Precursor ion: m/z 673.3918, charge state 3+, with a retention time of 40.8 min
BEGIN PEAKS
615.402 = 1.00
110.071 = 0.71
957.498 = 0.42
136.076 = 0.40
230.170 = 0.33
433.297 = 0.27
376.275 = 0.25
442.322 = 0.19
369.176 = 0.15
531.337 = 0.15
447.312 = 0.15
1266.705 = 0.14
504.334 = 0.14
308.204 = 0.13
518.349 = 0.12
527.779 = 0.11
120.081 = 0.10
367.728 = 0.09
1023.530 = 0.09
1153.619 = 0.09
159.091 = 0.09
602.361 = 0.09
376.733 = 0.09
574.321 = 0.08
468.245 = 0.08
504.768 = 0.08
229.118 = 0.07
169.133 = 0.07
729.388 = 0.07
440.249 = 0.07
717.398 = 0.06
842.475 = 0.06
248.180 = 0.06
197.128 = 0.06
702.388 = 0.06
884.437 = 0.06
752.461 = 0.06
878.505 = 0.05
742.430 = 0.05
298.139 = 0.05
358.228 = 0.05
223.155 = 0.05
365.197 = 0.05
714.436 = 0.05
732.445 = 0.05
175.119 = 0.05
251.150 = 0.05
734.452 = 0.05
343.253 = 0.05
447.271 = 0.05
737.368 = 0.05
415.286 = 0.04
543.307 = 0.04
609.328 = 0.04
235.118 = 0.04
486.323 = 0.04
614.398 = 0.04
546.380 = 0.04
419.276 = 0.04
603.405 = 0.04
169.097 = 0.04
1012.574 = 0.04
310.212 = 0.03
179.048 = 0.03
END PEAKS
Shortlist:
1) (+229.16)-QQGWLDPVLHPAAK(+229.16) (confident)
Cleavages seen: 11 of 13
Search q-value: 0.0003
Measured neutral mass: 2017.154 Da
Residues whose order the peaks leave open: Q2-G3, P7-V8
Annotation:
- imm. H, 110.071
- imm. W, 159.091
- int. PA, 169.097
- int. PV-CO, 169.133
- int. PV, 197.128
- int. LH-CO, 223.155
- int. LD, 229.118
- whole tag, 230.170
- int. HP, 235.118
- int. LH, 251.150
- y4 2+, 308.204
- int. PVL, 310.212
- b1, 358.228
- y1, 376.275
- y5 2+, 376.733
- int. PVLH, 447.271
- y2, 447.312
- y3, 518.349
- y8 2+, 531.337
- b3, 543.307
- y4, 615.402
- b10 2+, 702.388
- b4, 729.388
- y5, 752.461
- b5, 842.475
- b6, 957.498
- b8, 1153.619
- b9, 1266.705

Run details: The sample analysed here came from Oceanidesulfovibrio marinus. The protease used was trypsin. The peptide ions were fragmented by HCD; the mass spectrometer was Q Exactive Plus.